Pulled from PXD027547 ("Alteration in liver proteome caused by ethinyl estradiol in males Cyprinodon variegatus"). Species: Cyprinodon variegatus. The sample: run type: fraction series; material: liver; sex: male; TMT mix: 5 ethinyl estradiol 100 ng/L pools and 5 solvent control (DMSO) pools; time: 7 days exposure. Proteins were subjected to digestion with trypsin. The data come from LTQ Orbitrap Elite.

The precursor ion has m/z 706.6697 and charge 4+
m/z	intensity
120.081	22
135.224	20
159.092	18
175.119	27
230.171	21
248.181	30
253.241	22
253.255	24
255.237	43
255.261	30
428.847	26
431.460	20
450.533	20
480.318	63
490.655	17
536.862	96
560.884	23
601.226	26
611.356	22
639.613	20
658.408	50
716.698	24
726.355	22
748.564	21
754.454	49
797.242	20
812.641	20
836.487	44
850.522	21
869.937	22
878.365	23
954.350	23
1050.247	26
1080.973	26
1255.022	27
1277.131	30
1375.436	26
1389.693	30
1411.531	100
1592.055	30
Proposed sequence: (tmt)-K(tmt)AISTLWGQIDVGEIGPQALIR, probability 90%
Mass error: +2.6 ppm | Explained intensity: 32% | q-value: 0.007 | Protein: Hemoglobin subunit epsilon 1 (A0A3Q2GKV3) | Precursor neutral mass: 2822.650 Da
Fragment matches: 175.119 (y1), 754.454 (y7), 480.318 (b5^2+), 536.862 (b6^2+), 658.408 (b8^2+), 836.487 (b11^2+), 850.522 (y8-NH3), 159.092 (immonium W), 230.171 (intact tag)